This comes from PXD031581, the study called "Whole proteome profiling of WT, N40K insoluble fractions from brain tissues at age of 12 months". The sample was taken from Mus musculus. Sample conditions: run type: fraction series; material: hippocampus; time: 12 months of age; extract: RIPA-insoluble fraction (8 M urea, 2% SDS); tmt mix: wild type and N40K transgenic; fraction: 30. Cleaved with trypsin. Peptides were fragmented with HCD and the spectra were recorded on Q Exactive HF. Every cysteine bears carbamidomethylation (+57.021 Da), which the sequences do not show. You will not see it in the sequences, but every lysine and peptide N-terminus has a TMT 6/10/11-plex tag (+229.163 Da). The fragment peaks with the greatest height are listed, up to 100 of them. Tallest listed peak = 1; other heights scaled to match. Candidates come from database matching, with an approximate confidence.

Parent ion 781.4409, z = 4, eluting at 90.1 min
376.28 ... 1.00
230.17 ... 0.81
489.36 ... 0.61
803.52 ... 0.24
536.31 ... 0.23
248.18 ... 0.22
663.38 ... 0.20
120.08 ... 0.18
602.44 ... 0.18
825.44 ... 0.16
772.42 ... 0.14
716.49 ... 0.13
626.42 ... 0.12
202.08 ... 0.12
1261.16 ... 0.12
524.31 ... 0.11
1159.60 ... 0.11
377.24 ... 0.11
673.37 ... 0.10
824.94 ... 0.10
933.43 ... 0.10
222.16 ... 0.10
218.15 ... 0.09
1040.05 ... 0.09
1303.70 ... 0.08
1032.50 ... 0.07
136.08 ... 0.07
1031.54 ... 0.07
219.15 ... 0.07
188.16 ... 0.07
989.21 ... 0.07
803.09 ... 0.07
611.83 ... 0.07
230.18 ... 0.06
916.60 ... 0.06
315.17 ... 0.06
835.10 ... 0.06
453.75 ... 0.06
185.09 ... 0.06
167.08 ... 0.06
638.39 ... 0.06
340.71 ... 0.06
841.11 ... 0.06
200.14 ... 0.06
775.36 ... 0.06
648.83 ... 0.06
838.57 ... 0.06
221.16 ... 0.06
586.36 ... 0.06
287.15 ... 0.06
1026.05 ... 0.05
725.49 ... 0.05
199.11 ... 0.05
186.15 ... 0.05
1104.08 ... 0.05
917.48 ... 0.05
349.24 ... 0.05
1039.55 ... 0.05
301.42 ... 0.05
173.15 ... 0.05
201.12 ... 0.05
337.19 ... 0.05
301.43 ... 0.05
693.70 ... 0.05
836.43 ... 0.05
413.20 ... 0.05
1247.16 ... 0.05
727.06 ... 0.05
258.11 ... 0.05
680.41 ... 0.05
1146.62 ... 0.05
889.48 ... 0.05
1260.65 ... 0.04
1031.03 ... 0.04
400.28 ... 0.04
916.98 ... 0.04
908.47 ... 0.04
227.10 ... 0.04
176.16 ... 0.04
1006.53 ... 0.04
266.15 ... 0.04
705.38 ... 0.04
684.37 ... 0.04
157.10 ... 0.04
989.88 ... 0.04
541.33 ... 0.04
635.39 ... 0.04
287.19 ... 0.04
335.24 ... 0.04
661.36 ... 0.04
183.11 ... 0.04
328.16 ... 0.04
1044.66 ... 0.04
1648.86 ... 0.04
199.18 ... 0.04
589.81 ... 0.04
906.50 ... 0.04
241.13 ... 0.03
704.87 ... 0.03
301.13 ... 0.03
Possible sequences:
1. FFRPENTTVSTRPSVEQLSNLIK as its M+1 isotope - 80%
2. FFRPENTTVSTRPSVEQ(+0.98)LSNLIK - 5%
Protein's organism: Mus musculus
Ions assigned for the first candidate:
  376.28 y1
  489.36 y2
  602.44 y3
  716.49 y4
  803.52 y5
  916.60 y6
  1044.66 y7
  377.24 b1
  524.31 b2
  680.41 b3
  340.71 b3^2
  906.50 b5
  453.75 b5^2
  611.83 b8^2
  661.36 b9^2
  704.87 b10^2
  1039.55 b16^2
  1260.65 b20^2
  663.38 b3-17
  889.48 b5-17
  1303.70 b9-18
  1648.86 b12-17
  824.94 b12-17^2
  916.98 b14-17^2
  1031.03 b16-17^2
  349.24 a1
  157.10 internal PS-28
  167.08 internal PS-18
  183.11 internal TV-18
  185.09 internal PS
  199.11 internal PE-28
  201.12 internal TV
  202.08 internal SN
  227.10 internal PE
  258.11 internal EQ
  315.17 internal LSN
  413.20 internal PSVE
  120.08 Imm-F
  230.17 whole tag
  705.38 b10^2 M+1
  825.44 b12-17^2 M+1
  917.48 b14-17^2 M+1
  1031.54 b16-17^2 M+1
  1040.05 b16^2 M+1
  1261.16 b20^2 M+1